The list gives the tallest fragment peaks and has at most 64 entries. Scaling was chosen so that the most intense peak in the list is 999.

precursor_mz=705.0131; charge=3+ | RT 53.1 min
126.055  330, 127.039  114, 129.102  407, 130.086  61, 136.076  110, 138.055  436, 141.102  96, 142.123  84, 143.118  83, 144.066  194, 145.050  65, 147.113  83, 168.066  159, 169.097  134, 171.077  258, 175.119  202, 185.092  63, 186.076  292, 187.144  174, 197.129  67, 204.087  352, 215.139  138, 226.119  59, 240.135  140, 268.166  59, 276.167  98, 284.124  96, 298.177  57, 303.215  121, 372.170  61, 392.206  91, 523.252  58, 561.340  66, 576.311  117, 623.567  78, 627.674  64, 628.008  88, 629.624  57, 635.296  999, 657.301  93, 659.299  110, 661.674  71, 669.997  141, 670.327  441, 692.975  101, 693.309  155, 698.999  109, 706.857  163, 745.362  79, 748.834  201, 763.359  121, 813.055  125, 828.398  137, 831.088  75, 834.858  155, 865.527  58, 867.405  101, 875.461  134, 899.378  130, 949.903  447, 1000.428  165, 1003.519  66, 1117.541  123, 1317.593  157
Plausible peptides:
  EKAEPAVAPNDDLSEEDKR, very likely
Mods: none; Error: +9.6 ppm; Backbone bonds with an ion: 5 of 18; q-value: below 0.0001; Measured neutral mass: 2112.017 Da; Residues the ladder does not order: E1-E4, P5-A8, P9-L13, S14-D17
Fragment annotation: 175.119 y1 | 240.135 b2-H2O | 303.215 y2 | 659.299 y11 2+ | 698.999 precursor-H2O 3+ | 763.359 y6 | 828.398 y15 2+ | 875.461 b9-H2O | 1317.593 y11

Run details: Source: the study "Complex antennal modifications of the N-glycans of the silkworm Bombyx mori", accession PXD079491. The sample comes from Bombyx mori. The sample: extract: HILIC glycopeptide enrichment, trypsin in-solution digest. Protease: trypsin. Fragmentation: HCD; instrument: Q Exactive HF.